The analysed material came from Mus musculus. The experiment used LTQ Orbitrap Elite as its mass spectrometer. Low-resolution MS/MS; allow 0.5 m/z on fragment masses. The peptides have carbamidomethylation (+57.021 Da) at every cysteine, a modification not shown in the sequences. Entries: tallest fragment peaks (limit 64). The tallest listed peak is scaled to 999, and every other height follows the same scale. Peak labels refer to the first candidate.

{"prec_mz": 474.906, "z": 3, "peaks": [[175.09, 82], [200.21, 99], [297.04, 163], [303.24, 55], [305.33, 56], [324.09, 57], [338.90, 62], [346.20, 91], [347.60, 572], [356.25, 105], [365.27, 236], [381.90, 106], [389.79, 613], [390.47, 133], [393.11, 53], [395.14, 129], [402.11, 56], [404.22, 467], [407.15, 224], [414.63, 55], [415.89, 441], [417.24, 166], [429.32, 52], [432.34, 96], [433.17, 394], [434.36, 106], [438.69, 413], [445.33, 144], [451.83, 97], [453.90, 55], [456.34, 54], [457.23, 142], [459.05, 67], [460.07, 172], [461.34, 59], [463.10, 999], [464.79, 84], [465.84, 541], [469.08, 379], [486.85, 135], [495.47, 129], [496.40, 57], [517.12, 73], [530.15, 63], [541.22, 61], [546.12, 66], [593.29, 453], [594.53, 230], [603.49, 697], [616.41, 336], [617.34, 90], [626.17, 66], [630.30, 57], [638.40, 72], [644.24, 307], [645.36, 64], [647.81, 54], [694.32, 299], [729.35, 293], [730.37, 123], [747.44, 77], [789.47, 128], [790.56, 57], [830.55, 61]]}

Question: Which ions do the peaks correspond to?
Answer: y1 +R = 175.09, y3 +NG = 346.20, y4 +S = 433.17, y5 +C = 593.29, y6 +T = 694.32, y6^2 = 347.60, y7^2 +L = 404.22, y8^2 +V = 453.90, b2 +AK = 200.21, b5 +SET = 517.12, b6 +V = 616.41, b7 +L = 729.35, b7^2 = 365.27, b8 +T = 830.55, b8^2 = 415.89, b7-18^2 = 356.25, b9-18^2 = 486.85, precursor-18^3 = 469.08, y4 isotope = 434.36, b6 isotope = 617.34, b7 isotope = 730.37

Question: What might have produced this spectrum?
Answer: AKSETVLTCSNGR (prob. 99%)

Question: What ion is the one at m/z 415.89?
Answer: The annotation at m/z 415.89 is b8^2, which stands for the first 8 residues (AKSETVLT), charge 2+.

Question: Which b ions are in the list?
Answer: b2, b5, b6, b7 and b8.